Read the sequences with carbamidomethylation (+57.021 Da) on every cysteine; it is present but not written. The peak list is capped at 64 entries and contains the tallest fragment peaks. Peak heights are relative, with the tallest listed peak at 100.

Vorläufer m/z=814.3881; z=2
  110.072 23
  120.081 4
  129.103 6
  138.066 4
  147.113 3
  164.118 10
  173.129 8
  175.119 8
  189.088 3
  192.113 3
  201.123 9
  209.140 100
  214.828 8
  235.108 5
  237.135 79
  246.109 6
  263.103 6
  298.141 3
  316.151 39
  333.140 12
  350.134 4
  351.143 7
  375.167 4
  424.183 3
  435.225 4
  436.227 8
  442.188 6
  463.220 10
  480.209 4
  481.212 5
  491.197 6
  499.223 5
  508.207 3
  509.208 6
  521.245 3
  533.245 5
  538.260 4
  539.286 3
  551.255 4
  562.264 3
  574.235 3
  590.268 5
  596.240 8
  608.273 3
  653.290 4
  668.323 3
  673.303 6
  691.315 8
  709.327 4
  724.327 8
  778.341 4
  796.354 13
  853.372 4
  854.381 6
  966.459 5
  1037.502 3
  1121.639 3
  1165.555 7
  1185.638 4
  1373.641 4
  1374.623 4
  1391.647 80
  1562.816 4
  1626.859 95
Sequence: HVPEGAALEADW(kyn)NSK (prob. 85%)
Modifications: oxidation to kynurenine on W12
Molecular formula: C70H106N20O25
Monoisotopic mass: 1626.7638 Da
Explained intensity: 47%
Bonds covered: 9 of 14
Protein: transketolase (LOC100837200, I1H1V5)
Peak annotations:
110.07 → immonium H
129.10 → y_1-H2O
147.11 → y_1
209.14 → a_2
237.14 → b_2
538.26 → y_4
539.29 → internal PEGAAL
653.29 → y_5
724.33 → y_6
853.37 → y_7
966.46 → y_8
1037.50 → y_9
1165.56 → y_11
1373.64 → y_13-H2O
1374.62 → y_13-NH3
1391.65 → y_13

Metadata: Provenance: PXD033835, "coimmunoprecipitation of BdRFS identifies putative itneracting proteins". The sample was sourced from Brachypodium distachyon. Sample details: material: leaf; health: healthy; extract: co-immunoprecipitation eluate, in-gel trypsin digest. Digest: trypsin. Data were collected on Q Exactive HF. Charge deconvolution was applied to those fragments whose charge was readable.